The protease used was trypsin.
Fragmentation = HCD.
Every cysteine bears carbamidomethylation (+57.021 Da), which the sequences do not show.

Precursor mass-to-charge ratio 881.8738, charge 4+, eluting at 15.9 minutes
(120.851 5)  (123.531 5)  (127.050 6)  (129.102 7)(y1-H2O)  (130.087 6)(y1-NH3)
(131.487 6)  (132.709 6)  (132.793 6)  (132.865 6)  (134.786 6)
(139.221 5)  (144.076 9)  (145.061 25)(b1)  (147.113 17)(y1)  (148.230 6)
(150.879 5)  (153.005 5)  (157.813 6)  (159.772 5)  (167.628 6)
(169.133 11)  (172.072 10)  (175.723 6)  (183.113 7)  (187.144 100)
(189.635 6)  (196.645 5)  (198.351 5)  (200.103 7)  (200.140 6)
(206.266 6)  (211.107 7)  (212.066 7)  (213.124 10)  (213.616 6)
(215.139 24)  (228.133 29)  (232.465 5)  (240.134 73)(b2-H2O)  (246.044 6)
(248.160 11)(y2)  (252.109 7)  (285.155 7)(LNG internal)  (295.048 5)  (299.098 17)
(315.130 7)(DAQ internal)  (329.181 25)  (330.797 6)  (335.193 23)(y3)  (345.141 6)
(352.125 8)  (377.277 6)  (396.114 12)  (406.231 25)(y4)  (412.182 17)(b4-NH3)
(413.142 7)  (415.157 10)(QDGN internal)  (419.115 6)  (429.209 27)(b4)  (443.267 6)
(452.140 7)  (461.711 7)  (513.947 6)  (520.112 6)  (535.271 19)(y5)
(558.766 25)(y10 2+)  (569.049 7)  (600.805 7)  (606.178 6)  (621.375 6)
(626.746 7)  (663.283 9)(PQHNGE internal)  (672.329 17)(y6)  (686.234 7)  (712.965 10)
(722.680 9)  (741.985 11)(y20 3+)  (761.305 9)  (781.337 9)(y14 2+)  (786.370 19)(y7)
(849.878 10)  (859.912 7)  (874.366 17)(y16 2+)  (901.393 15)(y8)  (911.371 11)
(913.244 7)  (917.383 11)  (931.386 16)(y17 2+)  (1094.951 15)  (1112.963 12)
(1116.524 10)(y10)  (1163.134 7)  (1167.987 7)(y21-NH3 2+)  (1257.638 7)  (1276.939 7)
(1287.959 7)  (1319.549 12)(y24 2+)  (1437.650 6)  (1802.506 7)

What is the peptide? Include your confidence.
(carb)-TLNGGSDAQDGNQPQHNGESNEDSKDNHEASTK (prob. 0.99)

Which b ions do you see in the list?
b1 and b4.

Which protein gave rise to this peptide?
PC4 and SFRS1-interacting protein (PSIP1, O75475), residues 477 to 509.

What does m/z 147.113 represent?
The ion observed at m/z 147.113 is y1. It represents the last residue (K), charge 1+.

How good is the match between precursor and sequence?
Taking 881.8749 as the calculated m/z, the error equals -1.2 ppm.